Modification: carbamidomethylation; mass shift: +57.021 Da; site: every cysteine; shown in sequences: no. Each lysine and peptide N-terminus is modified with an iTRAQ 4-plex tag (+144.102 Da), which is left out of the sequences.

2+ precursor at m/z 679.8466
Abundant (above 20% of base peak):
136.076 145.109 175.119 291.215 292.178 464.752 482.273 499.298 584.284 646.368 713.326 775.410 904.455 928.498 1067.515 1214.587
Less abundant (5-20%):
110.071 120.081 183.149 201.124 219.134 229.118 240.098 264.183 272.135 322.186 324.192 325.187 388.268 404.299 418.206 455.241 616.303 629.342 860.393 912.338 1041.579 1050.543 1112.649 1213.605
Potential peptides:
1. FYEEFPINR	very strong
Molecular formula: C62[13C]3H91N14[15N]O17 | Matched intensity: 50% | Protein: N-acetylgalactosamine-6-sulfatase (Galns, Q571E4) | Species: Mus musculus | Stretches of unproven order: P6-N8
Ions assigned: {"120.081": "F immonium", "136.076": "Y immonium", "145.109": "cleaved tag", "175.119": "y1", "264.183": "a1", "272.135": "y2-NH3", "292.178": "b1", "325.187": "internal-PIN", "455.241": "b2", "482.273": "y4-NH3", "499.298": "y4", "584.284": "b3", "629.342": "y5-NH3", "646.368": "y5", "713.326": "b4", "775.410": "y6", "860.393": "b5", "904.455": "y7", "1067.515": "y8"}

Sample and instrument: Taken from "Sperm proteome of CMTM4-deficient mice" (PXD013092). The sample is from Mus musculus. Digested with trypsin. MS used: Q Exactive.